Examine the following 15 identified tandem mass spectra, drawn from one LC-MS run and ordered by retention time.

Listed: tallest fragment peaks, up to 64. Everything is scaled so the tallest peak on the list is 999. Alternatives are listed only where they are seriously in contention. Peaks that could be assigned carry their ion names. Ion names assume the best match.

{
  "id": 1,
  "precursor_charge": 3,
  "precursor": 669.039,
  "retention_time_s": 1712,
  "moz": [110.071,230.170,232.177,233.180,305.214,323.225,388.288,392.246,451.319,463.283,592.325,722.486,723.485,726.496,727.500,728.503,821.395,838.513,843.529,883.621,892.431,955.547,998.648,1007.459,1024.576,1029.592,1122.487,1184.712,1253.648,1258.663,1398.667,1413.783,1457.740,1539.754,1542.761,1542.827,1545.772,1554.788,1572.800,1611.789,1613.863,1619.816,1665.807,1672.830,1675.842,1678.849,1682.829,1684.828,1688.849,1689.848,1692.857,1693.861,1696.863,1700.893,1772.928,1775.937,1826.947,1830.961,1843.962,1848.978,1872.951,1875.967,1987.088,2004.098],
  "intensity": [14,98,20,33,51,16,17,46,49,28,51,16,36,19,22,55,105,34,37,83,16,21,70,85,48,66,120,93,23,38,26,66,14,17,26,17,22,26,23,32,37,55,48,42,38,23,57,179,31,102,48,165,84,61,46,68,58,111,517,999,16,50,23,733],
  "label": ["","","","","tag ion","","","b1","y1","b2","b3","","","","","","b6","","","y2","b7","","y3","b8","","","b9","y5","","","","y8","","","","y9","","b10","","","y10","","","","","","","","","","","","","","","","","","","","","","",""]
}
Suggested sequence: (tmtpro)-SAEGGDADDK(tmtpro)K(tmtpro) 0.99
Molecular formula: C66[13C]21H144N16[15N]6O30
Organism: Rattus norvegicus

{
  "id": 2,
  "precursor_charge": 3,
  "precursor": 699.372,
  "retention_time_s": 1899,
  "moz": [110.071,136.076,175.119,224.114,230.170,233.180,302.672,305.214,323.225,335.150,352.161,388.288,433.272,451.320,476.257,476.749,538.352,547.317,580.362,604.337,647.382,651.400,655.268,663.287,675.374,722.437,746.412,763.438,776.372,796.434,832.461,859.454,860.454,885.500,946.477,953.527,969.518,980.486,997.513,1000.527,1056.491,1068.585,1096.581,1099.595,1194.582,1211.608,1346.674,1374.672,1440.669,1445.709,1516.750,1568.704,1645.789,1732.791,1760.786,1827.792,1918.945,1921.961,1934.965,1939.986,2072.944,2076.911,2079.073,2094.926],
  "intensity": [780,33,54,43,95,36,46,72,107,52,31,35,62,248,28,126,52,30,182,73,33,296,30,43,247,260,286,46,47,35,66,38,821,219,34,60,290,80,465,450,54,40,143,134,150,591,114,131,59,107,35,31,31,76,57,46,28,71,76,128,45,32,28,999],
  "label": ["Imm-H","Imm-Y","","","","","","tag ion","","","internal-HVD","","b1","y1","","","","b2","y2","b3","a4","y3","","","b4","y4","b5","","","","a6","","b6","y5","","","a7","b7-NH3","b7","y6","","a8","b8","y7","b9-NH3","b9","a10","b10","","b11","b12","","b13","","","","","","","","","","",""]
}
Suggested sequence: (tmtpro)-QNGAANHVDYAAEK(tmtpro) 0.99
Molecular formula: C78[13C]14H144N22[15N]4O29
Organism: Rattus norvegicus

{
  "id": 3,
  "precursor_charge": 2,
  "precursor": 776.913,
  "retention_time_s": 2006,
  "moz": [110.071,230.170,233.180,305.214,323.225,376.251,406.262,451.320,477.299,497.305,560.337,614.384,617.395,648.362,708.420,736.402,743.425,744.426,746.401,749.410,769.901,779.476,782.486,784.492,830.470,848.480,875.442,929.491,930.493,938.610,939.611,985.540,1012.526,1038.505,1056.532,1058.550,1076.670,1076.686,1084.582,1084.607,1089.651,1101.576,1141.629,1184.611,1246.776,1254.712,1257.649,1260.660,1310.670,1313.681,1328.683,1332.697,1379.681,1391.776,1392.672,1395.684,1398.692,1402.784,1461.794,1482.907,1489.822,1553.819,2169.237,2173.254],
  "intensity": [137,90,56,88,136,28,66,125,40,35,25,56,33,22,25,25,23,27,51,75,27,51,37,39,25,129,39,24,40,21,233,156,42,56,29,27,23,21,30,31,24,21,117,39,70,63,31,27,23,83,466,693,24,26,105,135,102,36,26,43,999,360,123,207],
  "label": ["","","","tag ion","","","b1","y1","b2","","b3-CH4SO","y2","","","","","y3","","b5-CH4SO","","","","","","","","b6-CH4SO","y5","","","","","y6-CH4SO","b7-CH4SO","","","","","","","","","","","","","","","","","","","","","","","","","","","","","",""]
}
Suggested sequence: (tmtpro)-TAM(ox)GEEYK(tmtpro) 0.90
Molecular formula: C55[13C]14H111N11[15N]4O22S

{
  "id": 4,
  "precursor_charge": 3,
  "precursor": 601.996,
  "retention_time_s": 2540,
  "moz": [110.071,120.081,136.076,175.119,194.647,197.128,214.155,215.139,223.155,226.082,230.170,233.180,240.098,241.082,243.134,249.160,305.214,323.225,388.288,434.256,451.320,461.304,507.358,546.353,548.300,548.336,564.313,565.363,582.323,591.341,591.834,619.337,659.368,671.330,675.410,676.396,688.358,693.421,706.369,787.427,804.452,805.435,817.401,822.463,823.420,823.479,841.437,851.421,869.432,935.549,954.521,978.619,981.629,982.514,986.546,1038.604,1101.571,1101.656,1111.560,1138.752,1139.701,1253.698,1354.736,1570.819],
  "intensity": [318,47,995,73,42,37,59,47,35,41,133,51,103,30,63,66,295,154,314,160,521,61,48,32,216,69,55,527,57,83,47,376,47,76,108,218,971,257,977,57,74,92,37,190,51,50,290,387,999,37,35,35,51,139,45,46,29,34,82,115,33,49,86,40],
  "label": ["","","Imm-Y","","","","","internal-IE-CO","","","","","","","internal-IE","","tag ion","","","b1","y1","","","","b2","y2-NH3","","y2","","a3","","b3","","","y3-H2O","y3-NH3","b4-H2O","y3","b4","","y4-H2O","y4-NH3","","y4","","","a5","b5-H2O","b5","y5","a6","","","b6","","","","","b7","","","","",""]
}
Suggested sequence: (tmtpro)-ENASYIEQNK(tmtpro) 0.99
Molecular formula: C66[13C]14H128N16[15N]4O26
Organism: Rattus norvegicus

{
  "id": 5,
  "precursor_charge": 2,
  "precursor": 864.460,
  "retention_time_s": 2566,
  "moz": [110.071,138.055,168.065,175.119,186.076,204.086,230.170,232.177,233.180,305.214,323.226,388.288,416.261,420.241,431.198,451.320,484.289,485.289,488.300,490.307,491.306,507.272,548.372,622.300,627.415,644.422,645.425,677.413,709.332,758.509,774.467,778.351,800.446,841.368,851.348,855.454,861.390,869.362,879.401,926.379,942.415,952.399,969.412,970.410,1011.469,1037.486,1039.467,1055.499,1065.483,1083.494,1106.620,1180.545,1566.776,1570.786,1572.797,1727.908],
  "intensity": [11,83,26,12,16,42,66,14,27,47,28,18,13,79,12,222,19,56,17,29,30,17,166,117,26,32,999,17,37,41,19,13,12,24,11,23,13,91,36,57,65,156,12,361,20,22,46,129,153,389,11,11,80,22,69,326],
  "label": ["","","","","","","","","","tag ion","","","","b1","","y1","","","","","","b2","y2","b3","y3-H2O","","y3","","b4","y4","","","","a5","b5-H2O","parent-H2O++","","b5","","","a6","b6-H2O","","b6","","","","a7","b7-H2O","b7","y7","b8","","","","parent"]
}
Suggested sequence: (tmtpro)-DSDSC(cam)TIPPK(tmtpro) 0.99
Molecular formula: C61[13C]14H124N14[15N]4O25S
Organism: Rattus norvegicus

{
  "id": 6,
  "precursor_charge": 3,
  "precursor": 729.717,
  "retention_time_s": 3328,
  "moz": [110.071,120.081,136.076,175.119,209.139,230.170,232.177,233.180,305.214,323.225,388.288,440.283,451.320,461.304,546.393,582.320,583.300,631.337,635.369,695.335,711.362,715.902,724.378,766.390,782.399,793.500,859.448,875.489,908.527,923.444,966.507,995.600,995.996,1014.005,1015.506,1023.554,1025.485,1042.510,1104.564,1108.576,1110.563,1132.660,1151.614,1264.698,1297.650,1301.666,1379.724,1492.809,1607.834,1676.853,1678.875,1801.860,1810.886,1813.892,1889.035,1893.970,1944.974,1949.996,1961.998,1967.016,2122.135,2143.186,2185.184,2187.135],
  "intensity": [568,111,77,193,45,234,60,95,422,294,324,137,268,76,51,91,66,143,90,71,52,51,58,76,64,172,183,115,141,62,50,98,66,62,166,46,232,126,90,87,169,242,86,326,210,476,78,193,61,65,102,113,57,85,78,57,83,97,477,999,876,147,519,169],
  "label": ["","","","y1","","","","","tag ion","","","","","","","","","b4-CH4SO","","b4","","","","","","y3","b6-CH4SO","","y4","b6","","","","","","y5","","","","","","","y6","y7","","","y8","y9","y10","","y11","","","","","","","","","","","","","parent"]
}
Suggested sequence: (tmtpro)-GM(ox)ADIDIQDDK(tmtpro)WR 0.90
Molecular formula: C82[13C]14H153N21[15N]4O30S

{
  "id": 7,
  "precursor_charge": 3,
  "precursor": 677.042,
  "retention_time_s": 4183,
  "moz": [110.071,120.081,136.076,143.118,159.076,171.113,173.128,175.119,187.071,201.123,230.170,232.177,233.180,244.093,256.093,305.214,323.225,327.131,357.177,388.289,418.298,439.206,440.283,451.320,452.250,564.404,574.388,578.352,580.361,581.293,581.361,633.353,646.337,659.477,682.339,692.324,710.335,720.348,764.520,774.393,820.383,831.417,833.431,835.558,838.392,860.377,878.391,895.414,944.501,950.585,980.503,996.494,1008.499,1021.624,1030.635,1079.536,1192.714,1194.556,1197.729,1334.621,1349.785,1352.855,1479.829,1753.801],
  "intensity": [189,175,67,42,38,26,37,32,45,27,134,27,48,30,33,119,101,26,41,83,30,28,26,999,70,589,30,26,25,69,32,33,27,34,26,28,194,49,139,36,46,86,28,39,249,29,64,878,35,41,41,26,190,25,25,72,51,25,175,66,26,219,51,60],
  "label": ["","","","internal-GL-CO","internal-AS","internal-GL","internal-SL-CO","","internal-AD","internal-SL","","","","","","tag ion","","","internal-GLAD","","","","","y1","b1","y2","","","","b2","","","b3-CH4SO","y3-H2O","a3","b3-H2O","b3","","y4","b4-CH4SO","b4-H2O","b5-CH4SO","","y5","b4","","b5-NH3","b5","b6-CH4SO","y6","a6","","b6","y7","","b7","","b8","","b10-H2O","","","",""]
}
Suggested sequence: (tmtpro)-M(ox)EEQGLADASLLK(tmtpro) 0.99
Molecular formula: C75[13C]14H151N17[15N]4O29S
Organism: Rattus norvegicus

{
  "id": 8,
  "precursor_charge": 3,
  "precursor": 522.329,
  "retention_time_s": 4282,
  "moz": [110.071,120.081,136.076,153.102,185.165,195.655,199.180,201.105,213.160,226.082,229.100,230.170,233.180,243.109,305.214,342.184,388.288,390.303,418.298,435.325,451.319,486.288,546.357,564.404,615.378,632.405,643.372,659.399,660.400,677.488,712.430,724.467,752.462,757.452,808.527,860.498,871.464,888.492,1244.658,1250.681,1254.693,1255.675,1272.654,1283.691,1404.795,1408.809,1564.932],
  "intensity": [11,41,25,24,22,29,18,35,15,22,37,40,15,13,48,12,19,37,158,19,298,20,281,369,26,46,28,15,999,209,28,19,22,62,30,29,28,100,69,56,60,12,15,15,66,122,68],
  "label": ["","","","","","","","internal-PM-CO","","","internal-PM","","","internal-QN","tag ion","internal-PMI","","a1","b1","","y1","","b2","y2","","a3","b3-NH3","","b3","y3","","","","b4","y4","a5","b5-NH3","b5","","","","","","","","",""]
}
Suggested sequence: (tmtpro)-IQNPMILK(tmtpro) 0.99
Molecular formula: C59[13C]14H127N13[15N]4O17S
Organism: Rattus norvegicus

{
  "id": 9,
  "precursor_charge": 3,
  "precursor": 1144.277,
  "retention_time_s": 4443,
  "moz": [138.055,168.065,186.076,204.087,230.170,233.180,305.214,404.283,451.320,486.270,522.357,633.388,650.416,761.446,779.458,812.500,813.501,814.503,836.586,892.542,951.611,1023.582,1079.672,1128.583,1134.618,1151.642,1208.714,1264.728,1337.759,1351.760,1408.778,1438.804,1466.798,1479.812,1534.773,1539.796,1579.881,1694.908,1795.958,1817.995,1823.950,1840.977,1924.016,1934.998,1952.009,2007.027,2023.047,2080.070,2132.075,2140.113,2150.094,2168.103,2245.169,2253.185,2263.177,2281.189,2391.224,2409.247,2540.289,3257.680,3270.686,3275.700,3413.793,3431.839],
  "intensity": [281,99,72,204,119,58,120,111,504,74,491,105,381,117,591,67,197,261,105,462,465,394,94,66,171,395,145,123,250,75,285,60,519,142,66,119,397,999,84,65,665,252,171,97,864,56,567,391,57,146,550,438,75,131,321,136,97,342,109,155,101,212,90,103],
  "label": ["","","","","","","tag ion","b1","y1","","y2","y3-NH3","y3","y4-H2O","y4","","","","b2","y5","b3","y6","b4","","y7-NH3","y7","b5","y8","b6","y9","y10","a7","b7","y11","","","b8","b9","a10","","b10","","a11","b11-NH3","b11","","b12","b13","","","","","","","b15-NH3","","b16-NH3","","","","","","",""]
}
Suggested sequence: (tmtpro)-VK(tmtpro)DQEEELDEQAGSIQMLEQAK(tmtpro) 0.99
Molecular formula: C128[13C]21H247N31[15N]6O51S
Organism: Rattus norvegicus

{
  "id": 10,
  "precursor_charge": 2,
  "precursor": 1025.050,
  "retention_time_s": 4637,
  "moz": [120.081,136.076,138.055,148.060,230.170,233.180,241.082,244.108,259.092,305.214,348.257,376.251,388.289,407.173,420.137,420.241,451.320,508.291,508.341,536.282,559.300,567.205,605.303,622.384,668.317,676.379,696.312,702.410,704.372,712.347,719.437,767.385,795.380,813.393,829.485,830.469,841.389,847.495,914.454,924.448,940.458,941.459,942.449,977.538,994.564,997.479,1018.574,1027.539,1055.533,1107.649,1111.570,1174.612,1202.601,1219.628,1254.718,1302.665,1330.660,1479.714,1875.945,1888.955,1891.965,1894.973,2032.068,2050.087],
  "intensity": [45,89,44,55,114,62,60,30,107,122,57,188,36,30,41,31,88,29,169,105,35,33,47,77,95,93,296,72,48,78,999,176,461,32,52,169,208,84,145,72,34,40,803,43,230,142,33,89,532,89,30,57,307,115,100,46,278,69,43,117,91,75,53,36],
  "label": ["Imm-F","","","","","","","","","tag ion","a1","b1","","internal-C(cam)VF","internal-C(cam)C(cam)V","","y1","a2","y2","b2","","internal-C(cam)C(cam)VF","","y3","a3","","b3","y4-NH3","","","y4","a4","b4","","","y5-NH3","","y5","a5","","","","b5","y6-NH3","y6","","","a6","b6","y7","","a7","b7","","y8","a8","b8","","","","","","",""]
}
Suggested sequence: (tmtpro)-AC(cam)C(cam)VFIFQPNGK(tmtpro) 0.99
Molecular formula: C80[13C]14H147N19[15N]4O23S2
Organism: Rattus norvegicus

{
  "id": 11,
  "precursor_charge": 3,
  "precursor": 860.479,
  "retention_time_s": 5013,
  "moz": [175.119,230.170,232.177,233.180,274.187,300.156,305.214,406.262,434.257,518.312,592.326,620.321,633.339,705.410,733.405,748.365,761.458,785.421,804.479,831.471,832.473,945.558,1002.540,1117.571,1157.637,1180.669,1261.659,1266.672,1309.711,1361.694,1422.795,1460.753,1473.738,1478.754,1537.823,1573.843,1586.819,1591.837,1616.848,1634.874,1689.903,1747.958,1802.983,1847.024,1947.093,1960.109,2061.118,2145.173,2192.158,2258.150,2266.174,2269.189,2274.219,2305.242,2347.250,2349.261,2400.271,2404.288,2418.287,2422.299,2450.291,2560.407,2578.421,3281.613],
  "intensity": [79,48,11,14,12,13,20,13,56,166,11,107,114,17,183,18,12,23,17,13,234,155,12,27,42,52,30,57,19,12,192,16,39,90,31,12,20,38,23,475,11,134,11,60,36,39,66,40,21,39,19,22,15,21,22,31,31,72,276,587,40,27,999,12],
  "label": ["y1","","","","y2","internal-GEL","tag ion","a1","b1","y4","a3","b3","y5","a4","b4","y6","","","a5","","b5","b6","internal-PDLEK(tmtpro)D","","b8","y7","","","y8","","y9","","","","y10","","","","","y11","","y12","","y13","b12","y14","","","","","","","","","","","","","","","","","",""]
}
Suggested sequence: (tmtpro)-EGELVLPDLEK(tmtpro)DDMIVR 0.99
Molecular formula: C101[13C]14H193N23[15N]4O36S

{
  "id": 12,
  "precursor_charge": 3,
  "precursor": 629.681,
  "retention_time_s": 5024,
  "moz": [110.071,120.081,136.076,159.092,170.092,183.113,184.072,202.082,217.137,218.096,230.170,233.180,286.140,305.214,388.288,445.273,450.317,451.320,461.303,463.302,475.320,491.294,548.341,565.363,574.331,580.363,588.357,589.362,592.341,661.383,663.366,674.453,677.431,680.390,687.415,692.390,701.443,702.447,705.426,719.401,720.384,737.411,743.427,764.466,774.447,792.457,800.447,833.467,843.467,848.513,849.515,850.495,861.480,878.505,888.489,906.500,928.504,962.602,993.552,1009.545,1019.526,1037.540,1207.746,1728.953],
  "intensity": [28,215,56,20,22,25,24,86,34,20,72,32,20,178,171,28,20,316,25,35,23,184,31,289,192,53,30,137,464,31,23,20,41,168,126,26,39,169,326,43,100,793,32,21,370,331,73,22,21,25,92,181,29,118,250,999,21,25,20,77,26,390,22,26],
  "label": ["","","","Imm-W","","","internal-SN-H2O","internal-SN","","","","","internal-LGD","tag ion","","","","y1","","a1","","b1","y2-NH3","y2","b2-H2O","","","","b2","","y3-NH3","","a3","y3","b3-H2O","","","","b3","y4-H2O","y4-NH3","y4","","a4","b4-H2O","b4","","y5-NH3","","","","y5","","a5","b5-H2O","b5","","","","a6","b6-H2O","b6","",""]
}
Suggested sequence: (tmtpro)-WTLSNMLGDNK(tmtpro) 0.99
Molecular formula: C71[13C]14H137N17[15N]4O24S

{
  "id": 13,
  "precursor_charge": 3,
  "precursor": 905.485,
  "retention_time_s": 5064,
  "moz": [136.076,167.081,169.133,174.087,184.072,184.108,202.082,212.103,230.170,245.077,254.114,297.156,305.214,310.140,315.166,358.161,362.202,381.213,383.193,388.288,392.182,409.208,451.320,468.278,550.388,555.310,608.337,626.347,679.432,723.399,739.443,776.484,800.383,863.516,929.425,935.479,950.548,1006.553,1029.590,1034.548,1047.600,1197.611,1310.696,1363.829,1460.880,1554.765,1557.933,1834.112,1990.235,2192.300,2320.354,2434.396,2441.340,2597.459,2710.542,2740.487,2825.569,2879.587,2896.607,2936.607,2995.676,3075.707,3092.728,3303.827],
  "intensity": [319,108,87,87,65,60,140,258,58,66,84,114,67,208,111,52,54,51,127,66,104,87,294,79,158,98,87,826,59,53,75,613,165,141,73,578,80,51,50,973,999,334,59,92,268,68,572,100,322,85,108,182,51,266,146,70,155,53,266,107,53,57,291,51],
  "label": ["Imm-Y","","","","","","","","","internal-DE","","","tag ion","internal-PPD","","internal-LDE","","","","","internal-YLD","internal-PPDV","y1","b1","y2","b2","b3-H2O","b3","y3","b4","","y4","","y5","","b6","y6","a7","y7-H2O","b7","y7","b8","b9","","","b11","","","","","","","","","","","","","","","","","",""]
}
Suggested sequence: (tmtpro)-YSAPPDVYLDEIPSSPEVK(tmtpro) 0.99
Molecular formula: C112[13C]14H194N22[15N]4O39

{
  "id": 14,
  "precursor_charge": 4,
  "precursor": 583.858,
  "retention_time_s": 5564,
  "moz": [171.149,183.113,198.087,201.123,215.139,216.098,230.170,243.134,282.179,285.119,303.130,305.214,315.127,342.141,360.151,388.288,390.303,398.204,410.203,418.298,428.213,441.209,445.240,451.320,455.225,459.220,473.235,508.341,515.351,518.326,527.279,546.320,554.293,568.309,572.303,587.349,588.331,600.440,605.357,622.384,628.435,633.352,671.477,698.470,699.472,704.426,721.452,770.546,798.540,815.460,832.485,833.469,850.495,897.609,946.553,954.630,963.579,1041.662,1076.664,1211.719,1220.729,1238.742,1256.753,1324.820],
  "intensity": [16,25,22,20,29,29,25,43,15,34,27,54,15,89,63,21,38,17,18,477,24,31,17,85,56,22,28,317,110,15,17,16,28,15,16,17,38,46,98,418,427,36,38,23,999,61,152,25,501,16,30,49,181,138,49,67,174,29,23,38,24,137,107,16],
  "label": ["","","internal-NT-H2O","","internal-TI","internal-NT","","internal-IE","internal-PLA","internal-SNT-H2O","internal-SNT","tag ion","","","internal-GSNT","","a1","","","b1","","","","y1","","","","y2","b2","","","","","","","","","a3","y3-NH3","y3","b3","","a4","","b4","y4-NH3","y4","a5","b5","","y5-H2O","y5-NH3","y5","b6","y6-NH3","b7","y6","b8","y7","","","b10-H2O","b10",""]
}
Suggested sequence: (tmtpro)-LPLAVVGSNTIIEVNGK(tmtpro) 0.99
Molecular formula: C93[13C]14H184N22[15N]4O30

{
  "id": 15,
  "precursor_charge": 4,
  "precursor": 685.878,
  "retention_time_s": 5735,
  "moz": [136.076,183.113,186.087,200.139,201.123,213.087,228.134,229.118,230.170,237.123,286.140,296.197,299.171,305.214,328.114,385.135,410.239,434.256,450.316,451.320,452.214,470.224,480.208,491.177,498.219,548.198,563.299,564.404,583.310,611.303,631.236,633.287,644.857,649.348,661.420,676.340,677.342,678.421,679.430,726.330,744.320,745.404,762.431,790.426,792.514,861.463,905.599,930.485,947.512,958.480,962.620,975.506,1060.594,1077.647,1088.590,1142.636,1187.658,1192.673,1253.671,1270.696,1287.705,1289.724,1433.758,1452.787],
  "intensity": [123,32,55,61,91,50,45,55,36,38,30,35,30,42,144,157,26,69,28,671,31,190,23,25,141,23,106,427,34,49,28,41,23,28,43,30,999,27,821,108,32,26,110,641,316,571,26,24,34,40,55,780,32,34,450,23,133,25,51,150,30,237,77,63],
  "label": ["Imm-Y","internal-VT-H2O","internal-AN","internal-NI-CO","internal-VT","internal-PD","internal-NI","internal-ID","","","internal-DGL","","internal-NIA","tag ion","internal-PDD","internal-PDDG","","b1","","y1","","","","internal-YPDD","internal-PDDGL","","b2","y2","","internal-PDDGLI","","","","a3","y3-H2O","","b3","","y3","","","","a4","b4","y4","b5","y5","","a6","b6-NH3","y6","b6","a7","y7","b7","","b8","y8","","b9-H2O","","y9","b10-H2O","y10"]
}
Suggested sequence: (tmtpro)-EENIANIVTYPDDGLIDLK(tmtpro) 0.99
Molecular formula: C110[13C]14H200N24[15N]4O40

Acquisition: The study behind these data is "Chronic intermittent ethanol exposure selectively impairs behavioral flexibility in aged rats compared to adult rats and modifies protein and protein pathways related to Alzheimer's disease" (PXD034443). This one is from Rattus norvegicus. Experimental condition: material: hippocampus; time: young adult (8 weeks old at start); tmt mix: ethanol gavage and water gavage rats; fraction: 18. Proteolytic enzyme: trypsin. Measured on Q Exactive HF.